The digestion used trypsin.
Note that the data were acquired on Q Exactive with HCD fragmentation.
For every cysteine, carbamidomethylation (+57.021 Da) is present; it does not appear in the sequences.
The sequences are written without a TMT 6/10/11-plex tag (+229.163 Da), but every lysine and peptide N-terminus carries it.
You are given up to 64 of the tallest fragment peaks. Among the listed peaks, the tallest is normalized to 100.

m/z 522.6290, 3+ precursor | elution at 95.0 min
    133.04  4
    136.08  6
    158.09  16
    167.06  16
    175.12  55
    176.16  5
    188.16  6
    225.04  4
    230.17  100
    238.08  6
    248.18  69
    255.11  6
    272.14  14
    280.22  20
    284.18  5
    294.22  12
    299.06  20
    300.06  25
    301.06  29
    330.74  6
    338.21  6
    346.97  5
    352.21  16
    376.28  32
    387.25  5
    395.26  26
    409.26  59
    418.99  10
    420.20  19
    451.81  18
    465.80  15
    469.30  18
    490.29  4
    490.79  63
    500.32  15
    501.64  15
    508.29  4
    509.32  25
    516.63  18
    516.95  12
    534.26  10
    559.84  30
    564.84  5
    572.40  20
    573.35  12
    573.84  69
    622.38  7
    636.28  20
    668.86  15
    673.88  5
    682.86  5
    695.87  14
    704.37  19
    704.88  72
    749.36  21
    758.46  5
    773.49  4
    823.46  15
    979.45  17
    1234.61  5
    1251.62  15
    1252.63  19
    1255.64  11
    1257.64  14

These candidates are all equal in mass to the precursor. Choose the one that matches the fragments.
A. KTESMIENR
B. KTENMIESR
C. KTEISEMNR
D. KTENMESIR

Choice C (KTEISEMNR). The counts of b and y ions that match are 5 for A, 5 for B, 10 for C and 5 for D.

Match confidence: 99%
Labelled peaks: 175.12 [y1], 420.20 [y3], 636.28 [y5], 749.36 [y6], 979.45 [y8], 294.22 [b1^2], 409.26 [b3^2], 465.80 [b4^2], 509.32 [b5^2], 573.84 [b6^2], 158.09 [y1-NH3], 272.14 [y2-NH3], 500.32 [b5-H2O^2], 564.84 [b6-H2O^2], 516.63 [prec-H2O^3], 516.95 [prec-NH3^3], 230.17 [whole tag]